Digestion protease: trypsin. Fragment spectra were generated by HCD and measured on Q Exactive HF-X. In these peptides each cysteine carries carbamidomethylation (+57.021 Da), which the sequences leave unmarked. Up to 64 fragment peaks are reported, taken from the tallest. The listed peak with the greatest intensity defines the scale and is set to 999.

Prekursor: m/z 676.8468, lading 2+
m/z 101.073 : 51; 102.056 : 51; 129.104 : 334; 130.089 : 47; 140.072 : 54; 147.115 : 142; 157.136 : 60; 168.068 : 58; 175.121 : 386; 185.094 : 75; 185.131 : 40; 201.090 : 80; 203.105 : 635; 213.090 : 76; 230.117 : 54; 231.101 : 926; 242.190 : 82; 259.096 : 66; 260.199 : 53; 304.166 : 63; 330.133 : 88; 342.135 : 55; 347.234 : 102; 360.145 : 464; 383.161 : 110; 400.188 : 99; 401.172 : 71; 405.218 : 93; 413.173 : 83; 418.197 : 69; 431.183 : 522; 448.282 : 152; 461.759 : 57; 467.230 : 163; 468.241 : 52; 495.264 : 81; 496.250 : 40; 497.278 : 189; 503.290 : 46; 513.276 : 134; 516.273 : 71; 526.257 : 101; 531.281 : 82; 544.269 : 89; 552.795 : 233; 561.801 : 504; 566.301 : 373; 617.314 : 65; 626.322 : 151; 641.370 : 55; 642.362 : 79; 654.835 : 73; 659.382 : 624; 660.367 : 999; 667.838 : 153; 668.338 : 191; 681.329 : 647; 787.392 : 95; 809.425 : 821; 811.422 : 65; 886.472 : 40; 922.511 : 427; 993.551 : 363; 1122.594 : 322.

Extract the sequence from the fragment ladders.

Neutral mass 1351.679 Da (precursor m/z 676.8468, 2+).

y series, C-terminal residue first, counted from water plus a proton (19.018):
y1 175.121: +156.103 = R
y2 304.166: +129.045 = E
y3 467.230: +163.064 = Y
y4 566.301: +99.071 = V
y5 681.329: +115.028 = D
y6 809.425: +128.096 = K
y7 922.511: +113.086 = L/I
y8 993.551: +71.040 = A
y9 1122.594: +129.043 = E
Going from the last y ion to the whole peptide (MH+): 230.09 = a gap consistent with E + T, or M + V

b series | from N-terminus | start H+ (1.007):
b2 231.101: +230.094 = a gap consistent with E + T, or M + V
b3 360.145: +129.044 = E
b4 431.183: +71.038 = A
b5 544.269: +113.086 = L/I
b7 787.392: +243.123 = a gap consistent with D + K, or R + S

Sequence with mass gaps: (230.094 Da)EALKDVYER. L = Leu or Ile.

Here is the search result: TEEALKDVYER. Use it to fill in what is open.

230.094 Da is TE, whose residues add up to 230.090.
Peptide mass: 1351.662 Da (calculated).

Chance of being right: 99%
Peak annotations: 102.056 -> immonium E, 157.136 -> internal-AL-CO, 175.121 -> y1, 185.131 -> internal-AL, 201.090 -> internal-EA, 203.105 -> a2, 213.090 -> b2-H2O, 231.101 -> b2, 242.190 -> internal-LK, 259.096 -> internal-EE, 304.166 -> y2, 330.133 -> internal-EEA, 342.135 -> b3-H2O, 360.145 -> b3, 405.218 -> y6++, 413.173 -> b4-H2O, 431.183 -> b4, 461.759 -> y7++, 467.230 -> y3, 497.278 -> y8++, 516.273 -> a5, 526.257 -> b5-H2O, 544.269 -> b5, 552.795 -> y9-H2O++, 561.801 -> y9++, 566.301 -> y4, 617.314 -> y10-H2O++, 626.322 -> y10++, 667.838 -> precursor-H2O++, 668.338 -> precursor-NH3++, 681.329 -> y5, 787.392 -> b7, 809.425 -> y6, 922.511 -> y7, 993.551 -> y8, 1122.594 -> y9